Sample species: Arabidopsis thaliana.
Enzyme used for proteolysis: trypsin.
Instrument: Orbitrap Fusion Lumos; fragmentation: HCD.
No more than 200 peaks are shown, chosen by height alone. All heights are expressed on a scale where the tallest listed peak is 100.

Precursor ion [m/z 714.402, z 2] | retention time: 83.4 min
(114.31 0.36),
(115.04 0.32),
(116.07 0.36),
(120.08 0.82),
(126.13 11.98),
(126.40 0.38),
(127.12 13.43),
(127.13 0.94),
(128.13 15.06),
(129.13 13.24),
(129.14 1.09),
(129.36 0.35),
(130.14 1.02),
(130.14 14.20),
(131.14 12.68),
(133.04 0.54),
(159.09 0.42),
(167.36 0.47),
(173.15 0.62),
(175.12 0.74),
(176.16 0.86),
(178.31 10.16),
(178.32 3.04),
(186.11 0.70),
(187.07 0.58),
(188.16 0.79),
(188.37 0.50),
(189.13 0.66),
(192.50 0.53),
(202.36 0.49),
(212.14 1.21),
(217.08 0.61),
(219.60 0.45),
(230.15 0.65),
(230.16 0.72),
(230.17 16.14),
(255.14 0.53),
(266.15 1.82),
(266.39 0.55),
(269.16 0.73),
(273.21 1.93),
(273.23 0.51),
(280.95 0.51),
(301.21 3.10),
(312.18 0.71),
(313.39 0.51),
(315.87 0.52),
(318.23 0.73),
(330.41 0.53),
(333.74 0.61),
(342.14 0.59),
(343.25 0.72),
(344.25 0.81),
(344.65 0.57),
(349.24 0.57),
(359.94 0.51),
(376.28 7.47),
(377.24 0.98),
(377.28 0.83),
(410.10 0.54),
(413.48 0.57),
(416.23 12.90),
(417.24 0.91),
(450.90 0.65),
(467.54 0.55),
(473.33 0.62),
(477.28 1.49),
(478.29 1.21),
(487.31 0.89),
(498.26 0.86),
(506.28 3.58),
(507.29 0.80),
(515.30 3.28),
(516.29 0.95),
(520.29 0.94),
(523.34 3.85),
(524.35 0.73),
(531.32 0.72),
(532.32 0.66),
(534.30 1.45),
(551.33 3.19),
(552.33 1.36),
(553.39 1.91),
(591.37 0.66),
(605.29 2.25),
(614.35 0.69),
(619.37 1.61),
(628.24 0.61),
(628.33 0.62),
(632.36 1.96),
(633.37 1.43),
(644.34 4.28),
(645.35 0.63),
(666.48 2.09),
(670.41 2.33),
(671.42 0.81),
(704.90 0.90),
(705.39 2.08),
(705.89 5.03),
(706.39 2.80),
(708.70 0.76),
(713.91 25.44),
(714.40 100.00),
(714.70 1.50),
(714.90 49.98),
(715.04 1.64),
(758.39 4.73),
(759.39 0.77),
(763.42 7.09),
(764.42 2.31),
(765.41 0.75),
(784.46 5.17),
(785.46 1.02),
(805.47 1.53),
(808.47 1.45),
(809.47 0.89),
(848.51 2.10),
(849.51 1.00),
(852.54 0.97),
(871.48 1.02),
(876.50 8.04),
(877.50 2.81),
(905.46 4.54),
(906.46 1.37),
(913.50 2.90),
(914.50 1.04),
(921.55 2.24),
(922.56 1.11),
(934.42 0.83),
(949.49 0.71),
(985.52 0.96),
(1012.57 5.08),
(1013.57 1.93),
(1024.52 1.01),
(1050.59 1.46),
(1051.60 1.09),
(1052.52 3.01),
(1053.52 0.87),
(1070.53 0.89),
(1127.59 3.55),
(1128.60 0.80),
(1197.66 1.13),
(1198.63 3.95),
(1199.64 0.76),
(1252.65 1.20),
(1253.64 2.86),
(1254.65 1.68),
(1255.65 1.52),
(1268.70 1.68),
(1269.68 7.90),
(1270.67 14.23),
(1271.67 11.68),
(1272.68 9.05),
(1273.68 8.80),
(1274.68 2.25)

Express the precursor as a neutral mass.
A neutral mass of 1426.789 Da follows from (m/z − 1.00728) × 2.

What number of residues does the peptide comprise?
8 amino acid residues.

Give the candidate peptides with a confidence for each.
(tmt)-ADVENFFK(tmt)
Confidence in the match: very strong
Runners-up: nothing close

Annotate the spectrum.
120.08	imm F
126.13	reporter
127.12	reporter
127.13	reporter
128.13	reporter
129.13	reporter
129.14	reporter
130.14	reporter
130.14	reporter
131.14	reporter
230.17	cleaved tag
273.21	a(1)
301.21	b(1)
376.28	y(1)
377.28	y(1) isotope
416.23	b(2)
417.24	b(2) isotope
487.31	a(3)
515.30	b(3)
523.34	y(2)
524.35	y(2) isotope
644.34	b(4)
645.35	b(4) isotope
670.41	y(3)
671.42	y(3) isotope
705.39	p-H2O++
705.89	p-NH3++
706.39	p-NH3++ isotope
714.40	p++
714.90	p++ isotope
758.39	b(5)
759.39	b(5) isotope
784.46	y(4)
785.46	y(4) isotope
905.46	b(6)
906.46	b(6) isotope
913.50	y(5)
914.50	y(5) isotope
1012.57	y(6)
1013.57	y(6) isotope
1024.52	a(7)
1052.52	b(7)
1053.52	b(7) isotope
1127.59	y(7)
1128.60	y(7) isotope